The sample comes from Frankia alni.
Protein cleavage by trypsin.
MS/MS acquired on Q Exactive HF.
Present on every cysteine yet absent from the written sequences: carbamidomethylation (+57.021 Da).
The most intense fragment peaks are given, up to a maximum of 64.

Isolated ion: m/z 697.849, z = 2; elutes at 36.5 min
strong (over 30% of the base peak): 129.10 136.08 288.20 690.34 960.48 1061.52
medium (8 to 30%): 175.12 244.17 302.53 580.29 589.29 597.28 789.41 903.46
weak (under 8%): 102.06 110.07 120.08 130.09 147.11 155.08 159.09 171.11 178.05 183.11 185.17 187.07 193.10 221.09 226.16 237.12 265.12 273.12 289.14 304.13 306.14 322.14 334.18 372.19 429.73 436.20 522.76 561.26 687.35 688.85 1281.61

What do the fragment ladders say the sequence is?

The neutral mass calculated from the precursor m/z 697.849 and charge 2+ is 1393.683 Da.

y ladder, starting at 19.018 for water plus a proton, read from the C-terminus:
y1 175.12: +156.10 = R
y2 288.20: +113.08 = L/I
y(n) 589.29: +301.09 = a gap that could be D + W
y(n) 690.34: +101.05 = T
y(n) 789.41: +99.07 = V
y(n) 903.46: +114.05 = N
y(n) 960.48: +57.02 = G
y(n) 1061.52: +101.04 = T
y(n) 1281.61: +220.09 = a gap that could be G + Y
Difference between MH+ and the last y ion: 113.08 = L/I

b ions read from the N-terminal end; the starting point is a proton (1.007):
b2 171.11: +170.10 = a gap that could be A + V, or G + L/I
b3 334.18: +163.07 = Y

From b 171.11, y 1281.61 and the neutral mass: 57.02 = G

Partial sequence: LGYTGNVT[301.09]LR. Leu and Ile weigh the same, so both are written L.

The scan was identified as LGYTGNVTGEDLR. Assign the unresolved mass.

301.09 = GED (calculated 301.091)
The whole peptide comes to 1393.684 Da, against 1393.683 measured.

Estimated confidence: 0.99
Peak assignments:
175.12	y1
288.20	y2
589.29	y5
690.34	y6
789.41	y7
903.46	y8
960.48	y9
1061.52	y10
1281.61	y12
171.11	b2
334.18	b3
687.35	b7-H2O
688.85	p-H2O^2+
187.07	internal GE
193.10	internal GY-CO
221.09	internal GY
237.12	internal YT-CO
265.12	internal YT
273.12	internal TGN
322.14	internal GYT
372.19	internal TGNV
102.06	Imm-E
136.08	Imm-Y